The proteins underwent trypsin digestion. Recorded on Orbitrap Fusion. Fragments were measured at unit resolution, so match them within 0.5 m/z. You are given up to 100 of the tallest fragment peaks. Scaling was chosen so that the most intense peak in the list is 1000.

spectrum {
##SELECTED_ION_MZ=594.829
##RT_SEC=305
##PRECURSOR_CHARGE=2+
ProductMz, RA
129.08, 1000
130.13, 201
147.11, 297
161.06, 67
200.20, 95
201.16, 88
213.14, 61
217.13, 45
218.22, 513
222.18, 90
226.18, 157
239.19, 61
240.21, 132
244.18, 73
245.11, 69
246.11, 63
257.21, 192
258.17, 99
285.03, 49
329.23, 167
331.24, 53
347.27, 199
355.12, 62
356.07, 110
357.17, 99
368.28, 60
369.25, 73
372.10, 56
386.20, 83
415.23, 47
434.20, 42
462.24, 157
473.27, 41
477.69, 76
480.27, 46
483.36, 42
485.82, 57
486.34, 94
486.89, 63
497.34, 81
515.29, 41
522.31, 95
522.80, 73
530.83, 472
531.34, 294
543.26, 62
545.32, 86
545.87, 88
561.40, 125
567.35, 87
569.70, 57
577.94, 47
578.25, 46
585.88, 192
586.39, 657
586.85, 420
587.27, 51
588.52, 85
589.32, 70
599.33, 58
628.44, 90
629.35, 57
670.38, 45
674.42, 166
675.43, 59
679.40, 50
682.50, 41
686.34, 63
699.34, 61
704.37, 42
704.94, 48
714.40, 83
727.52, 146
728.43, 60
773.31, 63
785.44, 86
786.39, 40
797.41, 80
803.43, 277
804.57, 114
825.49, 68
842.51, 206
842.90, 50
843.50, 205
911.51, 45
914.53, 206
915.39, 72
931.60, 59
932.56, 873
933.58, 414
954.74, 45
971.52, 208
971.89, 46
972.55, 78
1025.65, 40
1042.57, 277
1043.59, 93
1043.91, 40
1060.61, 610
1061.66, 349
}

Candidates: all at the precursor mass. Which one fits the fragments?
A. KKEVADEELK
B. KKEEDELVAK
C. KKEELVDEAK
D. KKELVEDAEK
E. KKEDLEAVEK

Result: C, KKEELVDEAK.

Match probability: 99%
Assignments: 147.11 [y1]; 218.22 [y2]; 347.27 [y3]; 462.24 [y4]; 561.40 [y5]; 674.42 [y6]; 803.43 [y7]; 932.56 [y8]; 1060.61 [y9]; 530.83 [y9^2]; 257.21 [b2]; 386.20 [b3]; 515.29 [b4]; 628.44 [b5]; 727.52 [b6]; 842.51 [b7]; 971.52 [b8]; 486.34 [b8^2]; 1042.57 [b9]; 129.08 [y1-H2O]; 200.20 [y2-H2O]; 329.23 [y3-H2O]; 543.26 [y5-H2O]; 785.44 [y7-H2O]; 239.19 [b2-H2O]; 240.21 [b2-NH3]; 368.28 [b3-H2O]; 369.25 [b3-NH3]; 497.34 [b4-H2O]; 825.49 [b7-NH3]; 1025.65 [b9-NH3]; 585.88 [p-H2O^2]; 675.43 [y6 M+1]; 728.43 [b6 M+1]; 804.57 [y7 M+1]; 933.58 [y8 M+1]; 1061.66 [y9 M+1]